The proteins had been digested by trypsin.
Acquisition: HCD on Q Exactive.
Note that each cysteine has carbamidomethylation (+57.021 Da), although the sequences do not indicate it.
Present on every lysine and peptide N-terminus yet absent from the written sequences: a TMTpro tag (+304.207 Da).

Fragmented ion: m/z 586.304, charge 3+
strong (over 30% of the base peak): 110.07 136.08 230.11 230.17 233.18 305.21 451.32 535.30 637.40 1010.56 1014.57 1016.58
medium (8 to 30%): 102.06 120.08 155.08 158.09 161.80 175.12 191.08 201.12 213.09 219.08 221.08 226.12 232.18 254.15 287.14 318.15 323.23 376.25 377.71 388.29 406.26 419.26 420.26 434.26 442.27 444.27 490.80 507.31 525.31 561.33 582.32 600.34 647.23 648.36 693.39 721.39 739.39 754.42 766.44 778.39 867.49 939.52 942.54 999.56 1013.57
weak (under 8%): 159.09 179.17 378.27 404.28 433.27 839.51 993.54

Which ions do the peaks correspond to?
230.11 (y2); 287.14 (y3); 442.27 (b1); 600.34 (b3); 754.42 (b5); 377.71 (b5^2); 867.49 (b6); 434.26 (b6^2); 490.80 (b7^2); 213.09 (y2-NH3); 525.31 (b2-H2O); 839.51 (a6); 110.07 (H immonium); 305.21 (whole tag)

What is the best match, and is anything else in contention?
- HTGPGILSM[Oxidation]ANAGPN - 99%

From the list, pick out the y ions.
y2 and y3.

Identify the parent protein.
Peptidyl-prolyl cis-trans isomerase A (PPIA, P62937), residues 92 to 106.

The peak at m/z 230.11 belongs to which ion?
The ion observed at m/z 230.11 is y2. It represents the last 2 residues (PN), charge 1+.

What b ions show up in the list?
b1, b3, b5, b6 and b7.